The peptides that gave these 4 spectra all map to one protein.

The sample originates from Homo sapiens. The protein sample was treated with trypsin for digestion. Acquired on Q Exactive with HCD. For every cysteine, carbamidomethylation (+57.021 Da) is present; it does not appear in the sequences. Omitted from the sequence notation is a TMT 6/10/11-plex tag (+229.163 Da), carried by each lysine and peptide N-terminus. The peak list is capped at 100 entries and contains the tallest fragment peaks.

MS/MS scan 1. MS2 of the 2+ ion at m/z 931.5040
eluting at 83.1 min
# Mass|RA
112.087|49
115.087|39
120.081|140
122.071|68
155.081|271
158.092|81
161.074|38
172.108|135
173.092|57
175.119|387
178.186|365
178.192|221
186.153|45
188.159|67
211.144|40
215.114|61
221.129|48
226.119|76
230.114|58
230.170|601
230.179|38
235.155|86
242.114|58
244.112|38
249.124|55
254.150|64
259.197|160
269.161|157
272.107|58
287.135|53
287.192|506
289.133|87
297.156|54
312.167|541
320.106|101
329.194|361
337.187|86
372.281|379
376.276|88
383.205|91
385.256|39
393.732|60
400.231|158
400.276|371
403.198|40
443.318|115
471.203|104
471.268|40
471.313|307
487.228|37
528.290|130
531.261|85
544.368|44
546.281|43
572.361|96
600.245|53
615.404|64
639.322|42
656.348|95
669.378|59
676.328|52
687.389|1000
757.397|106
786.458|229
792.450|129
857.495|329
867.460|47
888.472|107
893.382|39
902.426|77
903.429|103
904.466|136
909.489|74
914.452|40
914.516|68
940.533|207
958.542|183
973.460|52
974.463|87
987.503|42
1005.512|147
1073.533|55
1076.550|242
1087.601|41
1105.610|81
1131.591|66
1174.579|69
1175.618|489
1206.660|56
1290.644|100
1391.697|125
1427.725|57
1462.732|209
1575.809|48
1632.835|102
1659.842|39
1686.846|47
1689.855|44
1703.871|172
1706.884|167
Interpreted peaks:
  112.09 imm(R-NH3)
  120.08 imm(F)
  155.08 int PG
  158.09 y1-NH3
  173.09 int AT
  175.12 y1
  215.11 y2-NH3
  221.13 int TF-CO
  226.12 int APG
  230.11 int TQ
  230.17 cleaved tag
  249.12 int TF
  259.20 a1
  287.14 int TQG
  287.19 b1
  297.16 int GAAP
  312.17 y3-NH3
  329.19 y3
  372.28 a2
  383.21 y4-NH3
  400.23 y4
  400.28 b2
  443.32 a3
  471.27 y5
  471.31 b3
  528.29 y6
  544.37 a4
  572.36 b4
  639.32 y7-NH3
  656.35 y7
  669.38 b5-H2O
  687.39 b5
  757.40 y8
  786.46 b6
  857.50 b7
  904.47 y9
  940.53 b8-H2O
  958.54 b8
  987.50 y10-H2O
  1005.51 y10
  1076.55 y11
  1087.60 b9-H2O
  1105.61 b9
  1175.62 y12
  1206.66 b10
  1290.64 y13
  1391.70 y14
  1462.73 y15
  1575.81 y16
Sequence: GLATDVATFTQGAAPGR (0.99)

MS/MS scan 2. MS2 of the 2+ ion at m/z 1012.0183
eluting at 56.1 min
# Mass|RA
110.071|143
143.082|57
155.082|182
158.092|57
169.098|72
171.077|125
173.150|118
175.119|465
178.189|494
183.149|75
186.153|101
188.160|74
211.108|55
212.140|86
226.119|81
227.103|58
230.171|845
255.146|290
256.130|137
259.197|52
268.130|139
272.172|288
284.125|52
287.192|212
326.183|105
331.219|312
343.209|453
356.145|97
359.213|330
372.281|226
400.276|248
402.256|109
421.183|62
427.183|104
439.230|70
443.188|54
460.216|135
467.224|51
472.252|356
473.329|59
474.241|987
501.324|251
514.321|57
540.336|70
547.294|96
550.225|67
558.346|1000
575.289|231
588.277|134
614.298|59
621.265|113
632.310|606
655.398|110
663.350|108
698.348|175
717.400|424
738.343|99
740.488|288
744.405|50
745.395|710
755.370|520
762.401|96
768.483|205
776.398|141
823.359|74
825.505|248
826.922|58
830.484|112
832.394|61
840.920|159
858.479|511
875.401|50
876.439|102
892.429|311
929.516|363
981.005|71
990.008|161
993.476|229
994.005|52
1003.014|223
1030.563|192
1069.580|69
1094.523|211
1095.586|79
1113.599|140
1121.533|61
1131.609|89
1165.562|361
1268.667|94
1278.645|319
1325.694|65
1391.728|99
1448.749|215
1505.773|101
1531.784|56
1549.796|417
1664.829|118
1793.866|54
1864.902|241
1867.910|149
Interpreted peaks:
  110.07 imm(H)
  155.08 int GP
  158.09 y1-NH3
  169.10 int AP
  175.12 y1
  227.10 int PE
  230.17 cleaved tag
  255.15 y2-NH3
  272.17 y2
  284.13 int GPE
  326.18 y3-NH3
  331.22 a1
  343.21 y3
  356.15 int PEE
  359.21 b1
  421.18 int HGPE
  427.18 int PEEA
  472.25 y4
  474.24 b2
  547.29 a3
  575.29 b3
  614.30 b4-H2O
  632.31 b4
  663.35 b11²⁺
  698.35 y6
  717.40 a5
  738.34 y7-NH3
  745.40 b5
  755.37 y7
  776.40 b13²⁺
  830.48 a6
  840.92 b14²⁺
  858.48 b6
  875.40 y8-NH3
  876.44 b15²⁺
  892.43 y8
  929.52 b7
  993.48 y9
  1003.01 p-H2O²⁺
  1030.56 b8
  1094.52 y10
  1113.60 b9-H2O
  1131.61 b9
  1165.56 y11
  1268.67 b10
  1278.65 y12
  1325.69 b11
  1391.73 y13
  1448.75 y14
  1531.78 y15-H2O
  1549.80 y15
  1664.83 y16
Sequence: EDTGLLATTHGPEEAPR (0.99)

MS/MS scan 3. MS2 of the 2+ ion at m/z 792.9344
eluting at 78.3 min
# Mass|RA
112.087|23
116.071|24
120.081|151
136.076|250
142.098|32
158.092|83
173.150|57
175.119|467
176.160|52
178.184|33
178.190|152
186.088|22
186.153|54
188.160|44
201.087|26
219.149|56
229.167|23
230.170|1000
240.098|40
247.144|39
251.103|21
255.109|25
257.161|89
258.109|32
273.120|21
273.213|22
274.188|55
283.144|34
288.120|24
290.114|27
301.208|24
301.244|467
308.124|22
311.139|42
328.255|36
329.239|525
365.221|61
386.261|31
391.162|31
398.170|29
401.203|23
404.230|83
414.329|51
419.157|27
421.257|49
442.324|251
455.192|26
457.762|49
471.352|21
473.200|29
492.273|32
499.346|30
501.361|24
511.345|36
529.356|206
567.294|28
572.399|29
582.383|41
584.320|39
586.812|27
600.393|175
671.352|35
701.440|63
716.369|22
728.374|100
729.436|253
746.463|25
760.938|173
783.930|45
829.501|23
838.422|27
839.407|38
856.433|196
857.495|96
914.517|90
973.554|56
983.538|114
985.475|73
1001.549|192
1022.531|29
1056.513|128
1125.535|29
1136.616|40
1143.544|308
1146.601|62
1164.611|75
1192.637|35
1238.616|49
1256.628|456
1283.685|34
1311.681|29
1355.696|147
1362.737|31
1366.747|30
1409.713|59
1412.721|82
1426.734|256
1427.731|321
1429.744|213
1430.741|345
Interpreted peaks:
  112.09 imm(R-NH3)
  120.08 imm(F)
  136.08 imm(Y)
  158.09 y1-NH3
  175.12 y1
  186.09 int QG
  201.09 int AE
  219.15 int FV-CO
  230.17 cleaved tag
  240.10 int EQ-H2O
  247.14 int FV
  251.10 int SY
  255.11 int QGS-H2O
  257.16 y2-NH3
  258.11 int EQ
  273.12 int QGS
  274.19 y2
  283.14 int YF-CO
  288.12 int SAE
  290.11 int GSY-H2O
  301.24 a1
  308.12 int GSY
  311.14 int YF
  329.24 b1
  398.17 int SYF
  401.20 int LSAE
  404.23 y3-NH3
  414.33 a2
  421.26 y3
  442.32 b2
  455.19 int GSYF
  501.36 a3
  511.35 b3-H2O
  529.36 b3
  567.29 y4-NH3
  572.40 a4
  582.38 b4-H2O
  584.32 y4
  600.39 b4
  671.35 y5
  701.44 a5
  728.37 y6
  729.44 b5
  783.93 p-H2O²⁺
  829.50 a6
  838.42 y7-H2O
  839.41 y7-NH3
  856.43 y7
  857.50 b6
  914.52 b7
  973.55 a8
  983.54 b8-H2O
  985.48 y8
  1001.55 b8
  1056.51 y9
  1125.54 y10-H2O
  1136.62 a9
  1143.54 y10
  1146.60 b9-H2O
  1164.61 b9
  1238.62 y11-H2O
  1256.63 y11
  1283.69 a10
  1311.68 b10
Sequence: VLSAEQGSYFVR (0.99)

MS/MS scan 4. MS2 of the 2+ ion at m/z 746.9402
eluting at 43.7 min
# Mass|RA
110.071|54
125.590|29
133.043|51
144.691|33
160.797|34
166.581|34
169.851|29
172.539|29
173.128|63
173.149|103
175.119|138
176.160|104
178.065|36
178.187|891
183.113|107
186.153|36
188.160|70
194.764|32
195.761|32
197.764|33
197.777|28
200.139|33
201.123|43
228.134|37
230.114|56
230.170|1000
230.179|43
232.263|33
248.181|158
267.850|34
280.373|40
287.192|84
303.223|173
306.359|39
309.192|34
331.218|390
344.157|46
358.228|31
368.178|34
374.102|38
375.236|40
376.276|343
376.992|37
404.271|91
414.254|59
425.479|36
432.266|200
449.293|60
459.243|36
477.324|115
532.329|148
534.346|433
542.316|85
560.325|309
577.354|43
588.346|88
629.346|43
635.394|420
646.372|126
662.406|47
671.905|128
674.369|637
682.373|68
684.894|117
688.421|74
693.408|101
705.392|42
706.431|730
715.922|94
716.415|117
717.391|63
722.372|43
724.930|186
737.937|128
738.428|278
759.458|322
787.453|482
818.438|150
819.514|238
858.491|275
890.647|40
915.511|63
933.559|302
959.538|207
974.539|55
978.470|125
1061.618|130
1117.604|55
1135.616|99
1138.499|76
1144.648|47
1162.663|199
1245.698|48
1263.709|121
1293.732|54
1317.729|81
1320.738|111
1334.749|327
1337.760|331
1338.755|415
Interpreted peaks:
  200.14 int NI-CO
  228.13 int NI
  230.11 int TQ
  230.17 cleaved tag
  303.22 a1
  331.22 b1
  344.16 int TQN
  376.28 y1
  404.27 a2
  414.25 b2-H2O
  432.27 b2
  477.32 y2
  532.33 a3
  534.35 y3
  542.32 b3-H2O
  560.33 b3
  635.39 y4
  646.37 a4
  674.37 b4
  688.42 y5-H2O
  706.43 y5
  737.94 p-H2O²⁺
  738.43 p-NH3²⁺
  759.46 a5
  787.45 b5
  819.51 y6
  858.49 b6
  933.56 y7
  959.54 b7
  1061.62 y8
  1117.60 b9
  1144.65 y9-H2O
  1162.66 y9
Sequence: TTQNIATGTK (0.99)

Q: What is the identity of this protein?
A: Perilipin-4 (PLIN4, Q96Q06).

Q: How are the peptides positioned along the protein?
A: TTQNIATGTK (424-433), GLATDVATFTQGAAPGR (1115-1131), EDTGLLATTHGPEEAPR (1132-1148), VLSAEQGSYFVR (1183-1194).

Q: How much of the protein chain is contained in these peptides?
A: 4% coverage, from 56 of 1371 residues.